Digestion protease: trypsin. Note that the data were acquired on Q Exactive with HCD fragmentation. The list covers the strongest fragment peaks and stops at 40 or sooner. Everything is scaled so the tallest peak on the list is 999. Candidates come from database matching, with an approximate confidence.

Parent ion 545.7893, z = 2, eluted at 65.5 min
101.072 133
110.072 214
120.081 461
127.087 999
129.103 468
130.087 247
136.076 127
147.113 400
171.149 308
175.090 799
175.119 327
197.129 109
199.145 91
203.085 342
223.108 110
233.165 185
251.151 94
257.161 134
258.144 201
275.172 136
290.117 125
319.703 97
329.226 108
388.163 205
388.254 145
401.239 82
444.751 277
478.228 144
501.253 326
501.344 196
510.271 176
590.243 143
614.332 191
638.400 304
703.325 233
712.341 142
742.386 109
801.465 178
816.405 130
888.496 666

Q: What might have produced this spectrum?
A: AMSYHLIQK (confident)

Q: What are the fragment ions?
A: [(101.072, "imm Q"), (110.072, "imm H"), (129.103, "y1-H2O"), (130.087, "y1-NH3"), (136.076, "imm Y"), (147.113, "y1"), (175.090, "a2"), (203.085, "b2"), (251.151, "HL internal"), (257.161, "y2-H2O"), (258.144, "y2-NH3"), (275.172, "y2"), (290.117, "b3"), (319.703, "y5++"), (388.163, "SYH internal"), (388.254, "y3"), (401.239, "y6++"), (444.751, "y7++"), (501.344, "y4"), (510.271, "y8++"), (590.243, "b5"), (638.400, "y5"), (703.325, "b6"), (801.465, "y6"), (816.405, "b7"), (888.496, "y7")]

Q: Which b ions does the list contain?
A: b2, b3, b5, b6 and b7.